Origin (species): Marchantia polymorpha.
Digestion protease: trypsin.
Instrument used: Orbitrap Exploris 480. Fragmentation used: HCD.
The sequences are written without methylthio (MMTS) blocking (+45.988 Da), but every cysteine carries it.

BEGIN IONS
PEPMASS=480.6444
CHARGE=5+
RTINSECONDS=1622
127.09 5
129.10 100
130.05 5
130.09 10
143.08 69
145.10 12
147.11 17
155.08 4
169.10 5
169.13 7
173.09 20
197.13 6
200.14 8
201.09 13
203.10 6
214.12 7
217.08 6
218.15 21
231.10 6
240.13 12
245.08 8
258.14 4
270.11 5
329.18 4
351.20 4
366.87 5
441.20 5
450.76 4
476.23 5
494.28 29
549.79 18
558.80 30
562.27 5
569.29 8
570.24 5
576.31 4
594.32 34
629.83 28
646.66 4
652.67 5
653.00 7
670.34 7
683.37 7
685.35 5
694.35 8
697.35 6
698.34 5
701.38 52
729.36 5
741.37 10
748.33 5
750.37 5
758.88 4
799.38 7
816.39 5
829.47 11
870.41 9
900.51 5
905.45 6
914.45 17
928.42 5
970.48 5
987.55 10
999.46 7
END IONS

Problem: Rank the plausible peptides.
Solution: AAATEKPVDEEAAESAKPKEEAK 99%

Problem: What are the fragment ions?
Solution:
129.10,y1-H2O
143.08,b2
701.38,y6
594.32,y11^2+
558.80,y10^2+
494.28,y9^2+
629.83,y12^2+
218.15,y2
173.09,int. AT
549.79,y10-H2O^2+
914.45,y17^2+
147.11,y1
201.09,int. EA
145.10,int. AT-CO
240.13,int. EK-H2O
829.47,y7
130.09,y1-NH3
987.55,y9
694.35,y13^2+
200.14,y2-H2O
245.08,int. DE
214.12,b3
683.37,y6-H2O
653.00,y18^3+ iso1
169.13,int. PV-CO
197.13,int. PV
217.08,int. ES
231.10,int. TE
905.45,y17-H2O^2+
203.10,int. TE-CO
900.51,y8
685.35,y13-H2O^2+
441.20,int. PVDE
562.27,b11-H2O^2+
816.39,y15^2+
570.24,int. PVDEE
652.67,y18^3+
476.23,y4
729.36,y20^3+
155.08,int. AT-H2O
351.20,y6^2+
450.76,y8^2+
758.88,y14^2+
258.14,int. EK
329.18,y3-H2O

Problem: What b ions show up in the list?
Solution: b2 and b3.